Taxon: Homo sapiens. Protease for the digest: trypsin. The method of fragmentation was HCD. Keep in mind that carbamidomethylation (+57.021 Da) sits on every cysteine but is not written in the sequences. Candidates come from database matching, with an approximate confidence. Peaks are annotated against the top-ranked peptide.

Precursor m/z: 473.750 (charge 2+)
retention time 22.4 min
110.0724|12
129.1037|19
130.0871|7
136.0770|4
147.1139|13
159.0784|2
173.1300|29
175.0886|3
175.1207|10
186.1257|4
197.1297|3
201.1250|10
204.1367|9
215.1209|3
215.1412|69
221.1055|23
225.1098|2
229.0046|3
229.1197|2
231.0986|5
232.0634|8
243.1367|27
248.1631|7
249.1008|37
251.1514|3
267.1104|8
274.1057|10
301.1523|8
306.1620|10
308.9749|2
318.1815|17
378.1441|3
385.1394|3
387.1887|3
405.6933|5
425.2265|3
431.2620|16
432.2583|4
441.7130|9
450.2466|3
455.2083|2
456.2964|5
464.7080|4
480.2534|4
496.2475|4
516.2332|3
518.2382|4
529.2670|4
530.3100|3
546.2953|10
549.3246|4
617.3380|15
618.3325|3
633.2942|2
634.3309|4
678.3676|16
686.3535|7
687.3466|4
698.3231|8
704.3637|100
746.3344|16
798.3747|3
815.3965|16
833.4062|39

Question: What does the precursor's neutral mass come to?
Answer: The m/z less the proton mass (1.00728), all multiplied by 2, is 945.485 Da.

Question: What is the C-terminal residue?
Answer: It is lysine (K).

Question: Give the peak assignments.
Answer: 147.1139 is y1 +K; 204.1367 is y2 +G; 318.1815 is y3 +N; 431.2620 is y4 +L; 546.2953 is y5 +D; 617.3380 is y6 +A; 704.3637 is y7 +S; 833.4062 is y8 +E; 243.1367 is b2 +IE; 516.2332 is b5 +SAD; 129.1037 is y1-H2O; 130.0871 is y1-NH3; 186.1257 is y2-H2O; 301.1523 is y3-NH3; 529.2670 is y5-NH3; 686.3535 is y7-H2O; 687.3466 is y7-NH3; 815.3965 is y8-H2O; 215.1412 is a2; 159.0784 is int(SA); 201.1250 is int(DL-CO); 229.1197 is int(DL); 274.1057 is int(SAD); 387.1887 is int(SADL)

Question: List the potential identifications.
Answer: IESADLNGK
Reliability: almost certain
Competing matches: -

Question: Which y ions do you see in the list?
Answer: y1, y2, y3, y4, y5, y6, y7 and y8.